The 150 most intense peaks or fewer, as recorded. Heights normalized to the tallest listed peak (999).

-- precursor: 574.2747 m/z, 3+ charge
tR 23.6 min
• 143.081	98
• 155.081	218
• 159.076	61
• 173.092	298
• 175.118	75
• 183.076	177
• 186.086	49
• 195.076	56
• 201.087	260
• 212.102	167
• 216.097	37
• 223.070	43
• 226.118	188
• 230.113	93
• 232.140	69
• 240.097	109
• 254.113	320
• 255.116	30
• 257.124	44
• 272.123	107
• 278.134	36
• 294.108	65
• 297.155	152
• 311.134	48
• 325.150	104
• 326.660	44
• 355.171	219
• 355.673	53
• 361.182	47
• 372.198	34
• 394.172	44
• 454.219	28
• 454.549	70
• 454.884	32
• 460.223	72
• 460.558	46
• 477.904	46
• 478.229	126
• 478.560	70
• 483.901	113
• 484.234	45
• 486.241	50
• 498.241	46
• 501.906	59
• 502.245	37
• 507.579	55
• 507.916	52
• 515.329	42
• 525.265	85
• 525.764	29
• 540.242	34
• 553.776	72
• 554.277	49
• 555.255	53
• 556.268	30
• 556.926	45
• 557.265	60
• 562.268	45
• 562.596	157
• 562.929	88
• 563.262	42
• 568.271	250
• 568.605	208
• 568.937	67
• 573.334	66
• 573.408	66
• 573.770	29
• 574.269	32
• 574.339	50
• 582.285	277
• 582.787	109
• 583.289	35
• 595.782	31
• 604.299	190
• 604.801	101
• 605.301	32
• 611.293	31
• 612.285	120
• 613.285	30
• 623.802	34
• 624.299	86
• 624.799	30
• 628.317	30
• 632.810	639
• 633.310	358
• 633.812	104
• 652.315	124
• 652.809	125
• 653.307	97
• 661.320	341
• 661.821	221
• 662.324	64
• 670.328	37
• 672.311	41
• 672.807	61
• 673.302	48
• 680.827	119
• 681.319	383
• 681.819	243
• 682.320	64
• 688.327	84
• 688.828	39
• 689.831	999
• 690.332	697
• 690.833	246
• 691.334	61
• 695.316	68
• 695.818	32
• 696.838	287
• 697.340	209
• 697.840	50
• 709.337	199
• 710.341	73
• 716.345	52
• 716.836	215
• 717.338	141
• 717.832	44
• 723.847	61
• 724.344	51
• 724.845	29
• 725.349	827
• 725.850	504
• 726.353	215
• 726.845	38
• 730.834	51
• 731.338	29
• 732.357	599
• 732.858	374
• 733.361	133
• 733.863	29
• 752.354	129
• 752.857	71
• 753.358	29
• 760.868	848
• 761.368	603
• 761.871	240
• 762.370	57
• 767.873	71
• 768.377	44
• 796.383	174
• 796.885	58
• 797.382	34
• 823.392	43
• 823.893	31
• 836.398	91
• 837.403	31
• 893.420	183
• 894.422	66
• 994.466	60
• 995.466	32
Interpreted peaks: [(175.118, "y1"), (361.182, "y2"), (498.241, "y3"), (278.134, "y4 2+"), (612.285, "y5"), (709.337, "y6"), (355.171, "y6 2+"), (893.420, "y8"), (525.265, "y9 2+"), (582.285, "y10 2+"), (632.810, "y11 2+"), (689.831, "y12 2+"), (725.349, "y13 2+"), (483.901, "y13 3+"), (760.868, "y14 2+"), (507.579, "y14 3+"), (201.087, "b2"), (272.123, "b3"), (623.802, "y11-H2O 2+"), (624.299, "y11-NH3 2+"), (681.319, "y12-NH3 2+"), (716.345, "y13-H2O 2+"), (716.836, "y13-NH3 2+"), (752.354, "y14-NH3 2+"), (183.076, "b2-H2O"), (254.113, "b3-H2O"), (325.150, "b4-H2O"), (540.242, "b6-H2O"), (454.219, "b9-H2O 2+"), (994.466, "b10-H2O"), (672.311, "b14-NH3 2+"), (173.092, "a2"), (568.271, "precursor-H2O 3+"), (143.081, "internal AA"), (155.081, "internal PG"), (186.086, "internal AN"), (212.102, "internal PGG"), (216.097, "internal NT"), (257.124, "internal AAN"), (372.198, "internal TNR"), (486.241, "internal NTNR"), (255.116, "b3-H2O M+1"), (355.673, "y6 2+ M+1"), (484.234, "y13 3+ M+1"), (507.916, "y14 3+ M+1"), (525.764, "y9 2+ M+1"), (568.605, "precursor-H2O 3+ M+1"), (568.937, "precursor-H2O 3+ M+2"), (582.787, "y10 2+ M+1"), (583.289, "y10 2+ M+2"), (613.285, "y5 M+1"), (624.799, "y11-NH3 2+ M+1"), (633.310, "y11 2+ M+1"), (633.812, "y11 2+ M+2"), (672.807, "b14-NH3 2+ M+1"), (681.819, "y12-NH3 2+ M+1"), (682.320, "y12-NH3 2+ M+2"), (690.332, "y12 2+ M+1"), (690.833, "y12 2+ M+2"), (691.334, "y12 2+ M+3"), (710.341, "y6 M+1"), (717.338, "y13-NH3 2+ M+1"), (725.850, "y13 2+ M+1"), (726.353, "y13 2+ M+2"), (752.857, "y14-NH3 2+ M+1"), (753.358, "y14-NH3 2+ M+2"), (761.368, "y14 2+ M+1"), (761.871, "y14 2+ M+2"), (762.370, "y14 2+ M+3"), (894.422, "y8 M+1"), (995.466, "b10-H2O M+1")]
Interpretation: EAAANTNRPSPGGHE(cam)R
Reliability: likely

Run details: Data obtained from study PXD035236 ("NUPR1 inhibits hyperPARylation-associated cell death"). Taxon: Homo sapiens. Sample conditions: strain: MiaPaCa-2; material: cell lysate immunoprecipitate; genotype: GFP-NUPR1 overexpression; treatment: control (complete DMEM); time: 24 h; extract: anti-GFP immunoprecipitation (GFP-Trap). Proteins were subjected to digestion with trypsin. Mass spectrometer Q Exactive Plus, fragmentation HCD.